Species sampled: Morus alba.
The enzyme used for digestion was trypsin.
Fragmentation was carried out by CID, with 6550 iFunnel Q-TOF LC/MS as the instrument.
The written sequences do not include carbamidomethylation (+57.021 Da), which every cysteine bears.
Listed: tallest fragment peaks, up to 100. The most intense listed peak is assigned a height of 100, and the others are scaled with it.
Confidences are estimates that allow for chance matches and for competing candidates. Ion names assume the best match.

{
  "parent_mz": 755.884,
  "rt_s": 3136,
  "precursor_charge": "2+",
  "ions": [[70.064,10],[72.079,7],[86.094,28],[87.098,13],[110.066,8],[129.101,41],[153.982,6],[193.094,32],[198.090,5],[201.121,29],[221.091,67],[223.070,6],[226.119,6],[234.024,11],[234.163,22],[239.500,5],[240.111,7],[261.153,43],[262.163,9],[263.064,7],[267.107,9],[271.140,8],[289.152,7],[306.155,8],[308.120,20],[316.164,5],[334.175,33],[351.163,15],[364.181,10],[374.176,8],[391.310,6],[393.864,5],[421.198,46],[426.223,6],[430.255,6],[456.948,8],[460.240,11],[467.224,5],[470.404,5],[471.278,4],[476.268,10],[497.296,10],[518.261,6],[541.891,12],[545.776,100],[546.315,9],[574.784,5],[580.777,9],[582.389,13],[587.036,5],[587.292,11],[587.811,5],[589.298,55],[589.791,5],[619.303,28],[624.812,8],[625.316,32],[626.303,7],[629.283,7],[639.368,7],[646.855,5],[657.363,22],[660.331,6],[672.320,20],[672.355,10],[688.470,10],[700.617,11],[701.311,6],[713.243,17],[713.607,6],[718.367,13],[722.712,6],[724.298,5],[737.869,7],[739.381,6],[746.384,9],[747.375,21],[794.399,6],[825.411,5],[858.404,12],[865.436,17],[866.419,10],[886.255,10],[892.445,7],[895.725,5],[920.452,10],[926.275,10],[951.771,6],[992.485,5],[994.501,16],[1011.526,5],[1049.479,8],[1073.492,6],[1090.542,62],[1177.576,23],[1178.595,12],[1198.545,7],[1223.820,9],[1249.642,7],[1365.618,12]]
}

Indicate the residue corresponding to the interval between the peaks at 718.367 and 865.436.
It works out to 147.069, which fits phenylalanine (F) (residue mass 147.068).

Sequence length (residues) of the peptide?
The peptide has 13 residues.

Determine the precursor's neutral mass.
Multiplying (m/z − 1.00728) by 2 gives a neutral mass of 1509.753 Da.

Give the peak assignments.
* 619.303 = y5
* 718.367 = y6
* 865.436 = y7
* 1090.542 = y9
* 545.776 = y9^2+
* 1177.576 = y10
* 589.298 = y10^2+
* 221.091 = b2
* 334.175 = b3
* 518.261 = b5
* 892.445 = b8
* 129.101 = y1-H2O
* 580.777 = y10-NH3^2+
* 316.164 = b3-H2O
* 629.283 = b6-NH3
* 193.094 = a2
* 747.375 = p-NH3^2+
* 364.181 = int. YIS
* 70.064 = immonium P
* 72.079 = immonium V
* 86.094 = immonium L/I

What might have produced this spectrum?
GYISPQFVTNQEK (confidence 99%)

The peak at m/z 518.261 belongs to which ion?
That's b5 at m/z 518.261, in other words the first 5 residues (GYISP), charge 1+.